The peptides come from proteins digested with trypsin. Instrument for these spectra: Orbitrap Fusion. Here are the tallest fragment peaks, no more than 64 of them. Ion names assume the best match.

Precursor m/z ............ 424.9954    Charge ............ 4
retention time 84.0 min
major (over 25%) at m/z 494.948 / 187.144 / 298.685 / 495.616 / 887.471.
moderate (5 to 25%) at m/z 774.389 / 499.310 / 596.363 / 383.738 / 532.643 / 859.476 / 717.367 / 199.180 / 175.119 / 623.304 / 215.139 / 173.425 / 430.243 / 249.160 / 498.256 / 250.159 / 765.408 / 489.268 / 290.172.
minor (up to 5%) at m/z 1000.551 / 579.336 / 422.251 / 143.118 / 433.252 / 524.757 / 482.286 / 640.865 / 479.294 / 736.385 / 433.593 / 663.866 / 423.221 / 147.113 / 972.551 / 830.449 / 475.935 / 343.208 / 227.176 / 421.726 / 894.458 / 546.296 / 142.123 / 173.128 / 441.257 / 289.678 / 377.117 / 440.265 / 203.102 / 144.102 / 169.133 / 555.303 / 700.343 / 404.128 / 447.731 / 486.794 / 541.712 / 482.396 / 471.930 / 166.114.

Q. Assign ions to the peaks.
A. 166.114 [y2^2], 175.119 [y1], 187.144 [a2], 215.139 [b2], 250.159 [y4^2], 290.172 [y5-NH3^2], 298.685 [y5^2], 383.738 [y7^2], 422.251 [internal PPAR], 433.252 [y11^3], 482.286 [y4-NH3], 494.948 [y13^3], 499.310 [y4], 532.643 [y14^3], 579.336 [y5-NH3], 596.363 [y5], 640.865 [y11-NH3^2]

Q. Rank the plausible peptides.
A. TLGQFRLDGIPPARR
P(correct): 99%

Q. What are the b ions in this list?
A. b2.

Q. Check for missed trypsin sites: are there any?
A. It contains 2, located after R6 and R14.

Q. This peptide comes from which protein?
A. Chaperone protein DnaK (dnaK, A0A3E2VLI7, Enterocloster citroniae), residues 426 to 440 (shared; other genes: 2).

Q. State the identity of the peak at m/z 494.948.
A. m/z 494.948 corresponds to y13^3, i.e. the last 13 residues (GQFRLDGIPPARR), charge 3+.